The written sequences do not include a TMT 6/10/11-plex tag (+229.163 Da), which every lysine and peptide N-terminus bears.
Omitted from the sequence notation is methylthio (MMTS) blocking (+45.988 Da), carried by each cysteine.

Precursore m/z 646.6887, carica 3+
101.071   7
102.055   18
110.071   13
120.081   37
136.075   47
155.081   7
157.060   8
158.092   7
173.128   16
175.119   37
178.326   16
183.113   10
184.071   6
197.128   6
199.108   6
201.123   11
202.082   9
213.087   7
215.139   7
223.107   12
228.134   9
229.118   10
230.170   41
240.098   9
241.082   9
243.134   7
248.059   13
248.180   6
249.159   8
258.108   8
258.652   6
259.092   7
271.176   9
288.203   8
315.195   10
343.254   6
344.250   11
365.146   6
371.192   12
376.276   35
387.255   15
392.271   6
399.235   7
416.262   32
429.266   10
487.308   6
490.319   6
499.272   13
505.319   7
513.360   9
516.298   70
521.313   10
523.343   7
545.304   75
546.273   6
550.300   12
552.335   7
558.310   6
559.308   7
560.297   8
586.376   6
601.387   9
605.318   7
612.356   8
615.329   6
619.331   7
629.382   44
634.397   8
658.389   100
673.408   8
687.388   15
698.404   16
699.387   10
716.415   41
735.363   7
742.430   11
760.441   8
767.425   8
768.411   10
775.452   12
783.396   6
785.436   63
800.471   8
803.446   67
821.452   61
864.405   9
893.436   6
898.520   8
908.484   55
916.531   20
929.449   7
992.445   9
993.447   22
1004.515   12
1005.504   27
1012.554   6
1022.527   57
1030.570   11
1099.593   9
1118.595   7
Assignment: R[Deamidated]ELSSLNSYLEQLR, strong, 90%
Mods: citrullination on R1; Formula: C81[13C]4H141N22[15N]O28; Calculated mass: 1937.0421 Da; Precursor mass error: +1.1 ppm; Intensity explained: 71%; Protein: Tripartite motif-containing protein 72 (Trim72, Q1XH17); Position in protein: 207-220; Organism: Mus musculus; Precursor neutral mass: 1937.044 Da; Order taken from the database: none
Ion assignments:
658.389 y5
545.304 y4
516.298 b2
803.446 b5
785.436 b5-18
821.452 y6
1022.527 y8
908.484 y7
136.075 immonium Y
629.382 b3
230.170 cleaved tag
716.415 b4
175.119 y1
416.262 y3
1005.504 y8-17
916.531 b6
102.055 immonium E
173.128 internal LS-28
698.404 b4-18
387.255 b1
499.272 b2-17
371.192 internal LEQ
1004.515 y8-18
775.452 a5
550.300 b8-18(2+)
1030.570 b7
201.123 internal LS
315.195 b3(2+)
183.113 internal LS-18
699.387 b4-17
202.082 internal NS
271.176 y2-17
228.134 internal LN
601.387 a3
1099.593 b8-18
240.098 internal EQ-18
612.356 b3-17
258.108 internal EQ
898.520 b6-18
288.203 y2
243.134 internal EL
215.139 internal EL-28
158.092 y1-17
1118.595 y9-17
399.235 y3-17
101.071 immonium Q
559.308 b8(2+)
1012.554 b7-18
365.146 internal NSY
258.652 b2(2+)
184.071 internal NS-18

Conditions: This one is from Mus musculus. Sample details: strain: C57BL/6J; material: quadriceps muscle; extract: TiO2 phosphopeptide enrichment (acetyl-lysine flow-through); sex: male; mixed groups: young, aged, aged + Corylin, pooled reference. The peptides come from proteins digested with trypsin. Instrument of acquisition: Orbitrap Fusion Lumos.